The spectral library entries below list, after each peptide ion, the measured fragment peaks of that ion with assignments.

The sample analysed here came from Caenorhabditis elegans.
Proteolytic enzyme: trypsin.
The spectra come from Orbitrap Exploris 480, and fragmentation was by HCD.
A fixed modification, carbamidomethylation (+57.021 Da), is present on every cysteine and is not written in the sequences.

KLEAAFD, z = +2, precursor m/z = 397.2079
120.080 999 Imm-F
129.102 115
130.086 37
134.044 450 y_1
136.075 285
147.043 47
147.112 62
151.142 17
155.118 81
157.133 66
181.097 73
185.128 65
185.164 257
185.183 26
191.117 34
213.159 777
214.189 29 a_2
231.148 27
239.173 36
242.185 27 b_2
257.161 16
258.144 36
262.137 18
272.122 59 internal-EAA
276.154 49
281.112 115 y_2
284.195 660
285.230 20
292.127 42
294.179 29
298.211 33
353.167 19
353.217 25 b_3-H2O
369.286 25
371.226 29 b_3
374.166 16
379.206 22
389.241 19
391.196 20
436.532 18
442.263 80 b_4
467.291 20
485.305 68 a_5
494.291 24
495.279 21
502.322 70
513.301 290 b_5
518.302 19
613.355 71
614.367 22
623.301 22
630.381 32
632.374 51 a_6
660.367 47 b_6
Estimated probability: 99%

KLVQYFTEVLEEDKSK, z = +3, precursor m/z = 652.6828
120.080 843 Imm-F
129.102 789 y_1-H2O
136.075 238 Imm-Y
147.112 127 y_1
158.092 303
185.164 124
186.087 289
189.102 999
200.138 445
213.159 206
228.133 299
231.095 176
234.144 137 y_2
235.116 127
243.135 169
246.126 253
257.124 343
342.206 135
359.174 187 y_6-H2O++
360.133 548
362.236 143 y_3
424.721 285 y_7++
441.265 506
477.268 156 y_4
540.335 190
554.350 173
569.247 124
588.825 296
606.308 335 y_5
607.272 154
612.852 156
618.348 134
632.372 262 b_5
697.308 291
717.341 280 y_6-H2O
718.404 138
735.352 859 y_6
736.340 228
738.406 141
756.433 336
779.445 124 b_6
797.377 139
847.459 165
848.429 910 y_7
852.426 226
853.397 409
862.483 142 b_7-H2O
880.488 222 b_7
881.463 125
887.488 162
904.483 222
947.505 223 y_8
948.499 267
951.485 242
964.406 146
992.504 195 b_8-NH3
1009.522 749 b_8
1024.424 570
1026.449 135
1032.550 247
1076.551 155 y_9
1077.516 284
1108.601 408 b_9
1176.642 483
Estimated probability: 99%

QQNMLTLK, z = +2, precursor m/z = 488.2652
120.080 520
129.065 317
129.102 681 y_1-H2O
130.086 373 y_1-NH3
136.074 244
147.112 845 y_1
152.071 81
175.118 716
177.102 82
187.107 119
187.143 145
201.123 125
212.102 104
215.137 185
229.119 90
239.111 130 b_2-H2O
240.098 274 b_2-NH3
243.133 79
246.180 107
260.196 296 y_2
269.123 87
271.180 82
271.682 117
286.141 102
287.138 99
288.202 405
292.168 104
297.117 130
337.112 104
354.139 433 b_3-NH3
361.243 408 y_3
373.227 310
373.727 999
403.229 122
409.181 137
431.238 130
444.154 111
446.270 134
470.251 154
471.254 181
474.329 331 y_4
479.263 665 prec-H2O++
482.573 97
497.196 110
502.293 155
524.329 79
525.336 83
542.353 107
583.328 86
605.362 81 y_5
615.376 148
664.310 85
680.315 152
698.330 131 b_6-H2O
719.409 366 y_6
725.404 97
729.421 157
739.315 115
810.358 87
811.393 99
817.448 130
830.463 90
844.445 108
881.386 90
Estimated probability: 90%